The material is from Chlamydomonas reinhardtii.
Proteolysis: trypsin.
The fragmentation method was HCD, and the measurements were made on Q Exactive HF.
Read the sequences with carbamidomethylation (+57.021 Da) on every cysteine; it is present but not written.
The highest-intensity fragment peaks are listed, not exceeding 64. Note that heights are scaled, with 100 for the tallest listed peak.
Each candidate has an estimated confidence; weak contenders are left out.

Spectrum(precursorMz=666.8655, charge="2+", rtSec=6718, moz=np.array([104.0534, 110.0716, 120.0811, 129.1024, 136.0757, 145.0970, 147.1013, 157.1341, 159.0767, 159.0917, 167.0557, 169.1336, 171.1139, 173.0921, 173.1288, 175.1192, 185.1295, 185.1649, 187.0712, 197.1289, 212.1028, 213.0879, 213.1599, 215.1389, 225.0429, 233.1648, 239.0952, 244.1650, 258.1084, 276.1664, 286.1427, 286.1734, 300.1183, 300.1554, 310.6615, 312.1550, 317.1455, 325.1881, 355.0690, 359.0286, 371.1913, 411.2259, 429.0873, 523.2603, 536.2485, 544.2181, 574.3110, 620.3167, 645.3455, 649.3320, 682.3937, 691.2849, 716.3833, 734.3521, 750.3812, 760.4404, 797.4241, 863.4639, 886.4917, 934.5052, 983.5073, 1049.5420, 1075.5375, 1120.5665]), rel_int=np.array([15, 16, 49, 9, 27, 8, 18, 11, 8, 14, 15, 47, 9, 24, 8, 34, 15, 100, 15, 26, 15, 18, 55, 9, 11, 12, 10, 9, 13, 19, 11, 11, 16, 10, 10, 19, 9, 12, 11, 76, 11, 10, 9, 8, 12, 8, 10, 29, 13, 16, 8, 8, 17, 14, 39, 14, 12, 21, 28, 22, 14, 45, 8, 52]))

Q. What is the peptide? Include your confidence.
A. VLADALTIMETR (near certain)

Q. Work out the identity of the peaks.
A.
immonium M: 104.0534
y1: 175.1192
a2: 185.1649
b2: 213.1599
internal ADA: 258.1084
y2: 276.1664
internal ALT: 286.1734
internal LAD: 300.1554
internal LADA: 371.1913
y4: 536.2485
y5: 649.3320
y6: 750.3812
y7: 863.4639
y8: 934.5052
y10: 1120.5665